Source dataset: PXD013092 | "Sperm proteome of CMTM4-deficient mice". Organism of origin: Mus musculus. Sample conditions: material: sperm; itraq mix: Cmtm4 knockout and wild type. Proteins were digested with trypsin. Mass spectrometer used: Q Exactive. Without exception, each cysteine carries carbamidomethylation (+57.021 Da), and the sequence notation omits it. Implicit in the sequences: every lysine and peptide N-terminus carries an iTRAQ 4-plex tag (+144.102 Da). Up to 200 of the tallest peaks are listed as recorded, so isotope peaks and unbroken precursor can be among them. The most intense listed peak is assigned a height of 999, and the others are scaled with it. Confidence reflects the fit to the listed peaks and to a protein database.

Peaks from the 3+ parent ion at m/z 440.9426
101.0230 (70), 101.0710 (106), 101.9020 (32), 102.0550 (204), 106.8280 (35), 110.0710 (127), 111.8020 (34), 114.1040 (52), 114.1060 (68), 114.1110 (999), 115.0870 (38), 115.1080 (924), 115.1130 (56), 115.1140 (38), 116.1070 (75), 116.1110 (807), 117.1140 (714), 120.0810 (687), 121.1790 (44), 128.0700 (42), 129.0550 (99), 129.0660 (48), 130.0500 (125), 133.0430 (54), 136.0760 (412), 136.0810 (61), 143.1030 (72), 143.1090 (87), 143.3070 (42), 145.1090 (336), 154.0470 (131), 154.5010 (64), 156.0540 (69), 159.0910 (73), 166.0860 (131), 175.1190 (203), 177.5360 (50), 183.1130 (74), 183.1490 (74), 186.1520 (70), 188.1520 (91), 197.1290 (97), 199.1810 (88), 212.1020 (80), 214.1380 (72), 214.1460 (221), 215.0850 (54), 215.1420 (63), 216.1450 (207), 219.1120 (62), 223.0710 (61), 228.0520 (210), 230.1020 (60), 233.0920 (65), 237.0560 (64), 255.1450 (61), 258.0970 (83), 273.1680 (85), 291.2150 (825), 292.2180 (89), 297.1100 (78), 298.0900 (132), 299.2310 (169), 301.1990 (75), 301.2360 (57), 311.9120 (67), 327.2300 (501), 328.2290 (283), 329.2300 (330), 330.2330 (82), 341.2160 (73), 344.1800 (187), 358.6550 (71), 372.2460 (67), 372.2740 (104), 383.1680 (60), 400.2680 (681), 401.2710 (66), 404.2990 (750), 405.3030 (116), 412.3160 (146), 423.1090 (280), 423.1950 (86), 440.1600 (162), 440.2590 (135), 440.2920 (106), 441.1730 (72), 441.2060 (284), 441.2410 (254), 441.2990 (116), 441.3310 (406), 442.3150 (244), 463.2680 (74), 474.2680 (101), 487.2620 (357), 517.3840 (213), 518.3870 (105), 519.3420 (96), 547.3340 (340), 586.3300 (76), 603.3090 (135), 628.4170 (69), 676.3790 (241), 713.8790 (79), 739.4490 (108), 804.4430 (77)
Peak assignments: 101.0710 (Imm-Q) | 102.0550 (Imm-E) | 114.1040 (reporter ion) | 114.1060 (reporter ion) | 114.1110 (reporter ion) | 115.1080 (reporter ion) | 115.1130 (reporter ion) | 115.1140 (reporter ion) | 116.1070 (reporter ion) | 116.1110 (reporter ion) | 117.1140 (reporter ion) | 120.0810 (Imm-F) | 145.1090 (intact tag) | 188.1520 (a1) | 216.1450 (b1) | 291.2150 (y1) | 292.2180 (y1 isotope) | 301.2360 (a2) | 329.2300 (b2) | 330.2330 (b2 isotope) | 372.2740 (a3) | 400.2680 (b3) | 401.2710 (b3 isotope) | 404.2990 (y2) | 405.3030 (y2 isotope) | 517.3840 (y3) | 518.3870 (y3 isotope) | 519.3420 (a4) | 547.3340 (b4) | 628.4170 (y4-NH3) | 676.3790 (b5) | 804.4430 (b6)
First choice: ALAFEQIIK, likely; alternatively ALAFEQLLK, unlikely
These differ only by I and L, which have the same mass.
Measured neutral mass: 1319.806 Da